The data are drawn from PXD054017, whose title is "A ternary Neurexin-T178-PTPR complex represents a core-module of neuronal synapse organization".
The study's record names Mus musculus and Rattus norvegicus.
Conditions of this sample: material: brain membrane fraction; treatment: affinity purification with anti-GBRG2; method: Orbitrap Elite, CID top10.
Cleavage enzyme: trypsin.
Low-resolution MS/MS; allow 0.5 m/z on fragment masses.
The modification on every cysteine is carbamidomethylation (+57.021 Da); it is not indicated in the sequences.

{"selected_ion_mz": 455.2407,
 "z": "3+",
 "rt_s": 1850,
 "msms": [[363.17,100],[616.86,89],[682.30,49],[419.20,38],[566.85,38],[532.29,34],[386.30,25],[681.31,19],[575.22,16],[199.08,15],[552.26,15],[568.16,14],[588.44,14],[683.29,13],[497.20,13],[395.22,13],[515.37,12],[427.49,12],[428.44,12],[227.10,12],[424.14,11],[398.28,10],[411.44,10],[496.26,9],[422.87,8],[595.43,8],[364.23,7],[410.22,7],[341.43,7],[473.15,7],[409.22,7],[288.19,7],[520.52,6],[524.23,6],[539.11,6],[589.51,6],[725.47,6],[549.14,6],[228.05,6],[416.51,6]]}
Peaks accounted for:
| m/z | ion |
|---|---|
| 419.20 | y3 +MIR |
| 532.29 | y4 +L |
| 395.22 | y6++ +EK |
| 524.23 | y8++ +EE |
| 588.44 | y9++ +K |
| 616.86 | y10++ +G |
| 575.22 | b5 |
| 473.15 | b8++ +EKL |
| 595.43 | b10++ +MI |
| 515.37 | y4-NH3 or y8-H2O++ |
Proposed peptide: MGKEEEKLMIR 99%
Formula: C57H102N16O18S2; Precursor error: +0.2 ppm; Matched intensity: 34%; Bond coverage: 7 of 10; Neutral mass: 1362.700 Da